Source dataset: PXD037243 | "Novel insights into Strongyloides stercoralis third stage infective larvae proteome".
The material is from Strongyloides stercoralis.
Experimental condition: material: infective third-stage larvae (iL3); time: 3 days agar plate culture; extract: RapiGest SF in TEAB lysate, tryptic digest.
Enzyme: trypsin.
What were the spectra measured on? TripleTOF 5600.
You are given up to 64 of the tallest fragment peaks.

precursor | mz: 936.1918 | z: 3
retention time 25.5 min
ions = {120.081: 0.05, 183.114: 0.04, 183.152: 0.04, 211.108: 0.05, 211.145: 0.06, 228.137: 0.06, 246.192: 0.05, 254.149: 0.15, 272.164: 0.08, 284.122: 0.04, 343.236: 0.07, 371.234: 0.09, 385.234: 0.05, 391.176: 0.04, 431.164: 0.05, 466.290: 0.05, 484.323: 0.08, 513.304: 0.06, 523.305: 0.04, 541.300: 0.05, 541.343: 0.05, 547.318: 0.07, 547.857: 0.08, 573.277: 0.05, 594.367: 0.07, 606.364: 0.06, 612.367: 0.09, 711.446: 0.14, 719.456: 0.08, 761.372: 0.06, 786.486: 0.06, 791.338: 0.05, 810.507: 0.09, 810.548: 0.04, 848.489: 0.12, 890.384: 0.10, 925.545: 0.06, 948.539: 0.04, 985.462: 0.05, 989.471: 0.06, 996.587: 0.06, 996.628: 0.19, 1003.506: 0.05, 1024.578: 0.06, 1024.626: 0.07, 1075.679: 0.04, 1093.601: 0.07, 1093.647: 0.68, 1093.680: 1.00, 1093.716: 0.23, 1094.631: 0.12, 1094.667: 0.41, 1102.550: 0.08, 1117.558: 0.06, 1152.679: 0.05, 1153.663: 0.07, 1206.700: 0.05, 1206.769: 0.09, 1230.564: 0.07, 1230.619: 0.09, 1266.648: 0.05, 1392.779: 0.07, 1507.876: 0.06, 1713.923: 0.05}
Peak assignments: 786.486 -> y7 | 996.628 -> y9 +PI | 1093.680 -> y10 +P | 1206.769 -> y11 +L | 1507.876 -> y14 +DGE | 272.164 -> b3 +VTA | 371.234 -> b4 +V | 484.323 -> b5 +I | 541.343 -> b6 +G | 612.367 -> b7 +A | 711.446 -> b8 +V | 810.507 -> b9 +V | 925.545 -> b10 +D | 1024.626 -> b11 +V | 1152.679 -> b12 +Q | 1713.923 -> b17 | 385.234 -> y7-NH3++ | 1075.679 -> y10-H2O | 183.114 -> b2-H2O | 254.149 -> b3-H2O | 594.367 -> b7-H2O | 228.137 -> GAV internal | 120.081 -> imm F
What it could be:
  VTAVIGAVVDVQFDGELPPILNALEVK, highly likely
Theoretical neutral mass: 2805.5528 Da
Cleavages seen: 15 of 26
Measured neutral mass: 2805.554 Da